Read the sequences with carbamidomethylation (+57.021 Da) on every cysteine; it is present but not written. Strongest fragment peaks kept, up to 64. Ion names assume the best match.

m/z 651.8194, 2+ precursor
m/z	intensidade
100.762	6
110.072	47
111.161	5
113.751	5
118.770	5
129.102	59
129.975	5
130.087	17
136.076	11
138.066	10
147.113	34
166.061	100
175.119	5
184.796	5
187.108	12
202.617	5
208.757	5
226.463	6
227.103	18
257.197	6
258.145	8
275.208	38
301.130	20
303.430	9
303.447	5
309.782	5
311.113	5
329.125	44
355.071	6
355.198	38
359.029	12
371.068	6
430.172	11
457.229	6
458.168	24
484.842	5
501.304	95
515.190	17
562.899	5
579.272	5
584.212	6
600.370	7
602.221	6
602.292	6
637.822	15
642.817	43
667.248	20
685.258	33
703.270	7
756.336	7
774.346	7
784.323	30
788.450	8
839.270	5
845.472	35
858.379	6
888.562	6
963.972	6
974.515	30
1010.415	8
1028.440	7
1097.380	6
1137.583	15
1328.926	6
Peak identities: b(1) at 166.061, y(4) at 501.304, y(1)-H2O at 129.102, Imm-H at 110.072, b(2) at 329.125, parent-H2O++ at 642.817, internal PEK at 355.198, y(2) at 275.208, y(8) at 845.472, y(1) at 147.113, b(6)-H2O at 685.258, b(7)-H2O at 784.323, y(9) at 974.515, b(3) at 458.168, a(2) at 301.130, internal PE at 227.103, y(1)-NH3 at 130.087, b(4) at 515.190, y(10) at 1137.583, Imm-Y at 136.076, a(3) at 430.172, a(1) at 138.066, internal EK at 258.145, b(9)-H2O at 1010.415, y(7) at 788.450, y(5) at 600.370, b(6) at 703.270, b(9) at 1028.440, y(2)-H2O at 257.197, b(5)-H2O at 584.212, b(5) at 602.221, b(2)-H2O at 311.113
Leading candidate: (+27.99)-HYEGSTVPEKK (0.90)
PTMs: formylation on the N-terminus
Elemental formula: C57H87N15O20
Theoretical neutral mass: 1301.6252 Da
Mass error: -0.7 ppm
Intensity explained: 79%
Bonds covered: 9 of 10
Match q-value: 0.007

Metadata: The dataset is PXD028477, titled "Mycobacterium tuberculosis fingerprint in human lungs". Species in the dataset: Homo sapiens and Mycobacterium tuberculosis H37Rv. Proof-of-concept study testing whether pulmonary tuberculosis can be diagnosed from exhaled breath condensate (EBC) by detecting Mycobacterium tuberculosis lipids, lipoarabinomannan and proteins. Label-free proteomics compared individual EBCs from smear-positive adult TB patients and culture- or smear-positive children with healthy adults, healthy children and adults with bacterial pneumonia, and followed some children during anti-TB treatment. Experimental condition: material: exhaled breath condensate; extract: total protein, trypsin digest. Protein digestion was performed with trypsin. Data were collected on Q Exactive HF-X.